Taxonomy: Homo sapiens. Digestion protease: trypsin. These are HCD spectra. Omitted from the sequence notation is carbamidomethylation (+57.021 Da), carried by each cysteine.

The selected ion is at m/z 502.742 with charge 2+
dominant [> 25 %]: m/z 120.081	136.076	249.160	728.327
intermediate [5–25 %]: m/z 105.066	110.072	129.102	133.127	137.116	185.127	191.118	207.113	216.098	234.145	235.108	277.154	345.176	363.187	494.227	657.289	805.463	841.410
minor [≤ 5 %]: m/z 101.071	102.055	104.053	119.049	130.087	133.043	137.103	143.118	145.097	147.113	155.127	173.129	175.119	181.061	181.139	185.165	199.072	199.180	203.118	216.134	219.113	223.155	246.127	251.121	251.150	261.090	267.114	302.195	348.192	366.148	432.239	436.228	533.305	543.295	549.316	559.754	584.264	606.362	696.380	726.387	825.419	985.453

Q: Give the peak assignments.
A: 147.113 y1 +K, 234.145 y2 +S, 363.187 y3 +E, 494.227 y4 +M, 657.289 y5 +Y, 728.327 y6 +A, 841.410 y7 +L, 277.154 b2 +YL, 348.192 b3 +A, 129.102 y1-H2O, 130.087 y1-NH3, 216.134 y2-H2O, 345.176 y3-H2O, 249.160 a2, 185.127 internal-LA, 207.113 internal-AY-CO, 235.108 internal-AY, 261.090 internal-ME, 366.148 internal-AYM, 102.055 immonium E, 104.053 immonium M, 136.076 immonium Y

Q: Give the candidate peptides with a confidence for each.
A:
  YLAYMESK (confident, 99%)

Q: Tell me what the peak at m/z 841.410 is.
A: m/z 841.410 represents y7, namely the last 7 residues (LAYMESK), charge 1+.

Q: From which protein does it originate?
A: Lysine-specific demethylase 4C (KDM4C, Q9H3R0), residues 32 to 39.

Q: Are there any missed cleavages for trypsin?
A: Zero.